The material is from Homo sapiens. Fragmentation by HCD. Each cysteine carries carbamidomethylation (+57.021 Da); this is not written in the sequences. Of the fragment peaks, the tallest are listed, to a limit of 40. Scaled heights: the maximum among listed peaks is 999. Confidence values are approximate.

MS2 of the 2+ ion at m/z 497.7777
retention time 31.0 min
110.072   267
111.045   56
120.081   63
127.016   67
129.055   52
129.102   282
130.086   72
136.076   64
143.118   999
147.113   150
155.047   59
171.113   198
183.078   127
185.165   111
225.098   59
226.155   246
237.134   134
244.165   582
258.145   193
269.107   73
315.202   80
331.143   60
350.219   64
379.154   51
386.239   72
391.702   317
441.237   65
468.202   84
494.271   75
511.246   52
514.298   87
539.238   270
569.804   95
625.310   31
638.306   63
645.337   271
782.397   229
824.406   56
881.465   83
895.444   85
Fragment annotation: y1 +K (147.113) | y2 +P (244.165) | y3 +A (315.202) | y4 +A (386.239) | y5 +Q (514.298) | y6 +M (645.337) | y7 +H (782.397) | y7++ (391.702) | y8 +V (881.465) | y8++ (441.237) | b3 +IVH (350.219) | y1-H2O (129.102) | y1-NH3 (130.086) | y2-H2O (226.155) | a2 (185.165) | internal VH (237.134) | internal HM (269.107) | internal MQA (331.143) | internal HMQA (468.202) | immonium H (110.072)
Candidates, best first:
1. IVHMQAAPK [0.99]
Theoretical neutral mass: 993.5430 Da | Taxon: Homo sapiens | Observed mass: 993.541 Da | Stretches of unproven order: none